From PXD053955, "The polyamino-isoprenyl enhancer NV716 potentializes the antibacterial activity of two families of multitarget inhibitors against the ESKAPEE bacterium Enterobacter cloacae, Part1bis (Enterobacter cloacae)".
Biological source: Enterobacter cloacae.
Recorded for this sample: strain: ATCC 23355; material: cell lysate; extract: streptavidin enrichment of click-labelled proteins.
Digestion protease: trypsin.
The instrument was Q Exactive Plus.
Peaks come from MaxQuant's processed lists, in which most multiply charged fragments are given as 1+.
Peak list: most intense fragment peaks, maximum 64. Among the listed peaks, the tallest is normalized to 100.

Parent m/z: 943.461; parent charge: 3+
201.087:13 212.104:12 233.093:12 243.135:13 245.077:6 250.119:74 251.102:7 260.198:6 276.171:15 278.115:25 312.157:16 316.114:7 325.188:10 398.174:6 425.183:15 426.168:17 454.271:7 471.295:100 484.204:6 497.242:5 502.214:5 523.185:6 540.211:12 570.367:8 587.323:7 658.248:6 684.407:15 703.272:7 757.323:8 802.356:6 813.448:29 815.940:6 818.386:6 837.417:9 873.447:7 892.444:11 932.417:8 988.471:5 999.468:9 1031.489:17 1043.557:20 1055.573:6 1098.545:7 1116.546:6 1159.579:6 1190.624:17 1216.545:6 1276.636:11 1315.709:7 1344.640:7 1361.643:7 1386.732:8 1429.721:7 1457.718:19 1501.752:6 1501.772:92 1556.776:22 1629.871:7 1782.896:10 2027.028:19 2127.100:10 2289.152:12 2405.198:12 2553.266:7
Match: NYFDYVSYFKPDVFVMENVPNLK - firm
PTMs: none
Monoisotopic mass: 2827.3567 Da
Share of listed intensity explained: 65%
Explained peaks:
201.087 13 unassigned
212.104 12 int. PN
233.093 12 int. SY-H2O
243.135 13 unassigned
245.077 6 unassigned
250.119 74 a2
251.102 7 int. SY
260.198 6 y2
276.171 15 int. FK
278.115 25 b2
312.157 16 int. PDV
316.114 7 unassigned
325.188 10 int. PNL
398.174 6 int. SYF
425.183 15 b3
426.168 17 int. YFD
454.271 7 y4-NH3
471.295 100 y4
484.204 6 unassigned
497.242 5 int. VSYF
502.214 5 unassigned
523.185 6 b4-NH3
540.211 12 b4
570.367 8 y5
587.323 7 unassigned
658.248 6 unassigned
684.407 15 y6
703.272 7 b5
757.323 8 unassigned
802.356 6 unassigned
813.448 29 y7
815.940 6 unassigned
818.386 6 unassigned
837.417 9 unassigned
873.447 7 unassigned
892.444 11 unassigned
932.417 8 unassigned
988.471 5 unassigned
999.468 9 b16-H2O²⁺
1031.489 17 unassigned
1043.557 20 y9
1055.573 6 unassigned
1098.545 7 unassigned
1116.546 6 unassigned
1159.579 6 unassigned
1190.624 17 y10
1216.545 6 unassigned
1276.636 11 unassigned
1315.709 7 unassigned
1344.640 7 unassigned
1361.643 7 unassigned
1386.732 8 unassigned
1429.721 7 unassigned
1457.718 19 unassigned
1501.752 6 unassigned
1501.772 92 y13
1556.776 22 unassigned
1629.871 7 y14
1782.896 10 unassigned
2027.028 19 y17
2127.100 10 unassigned
2289.152 12 y19
2405.198 12 unassigned
2553.266 7 unassigned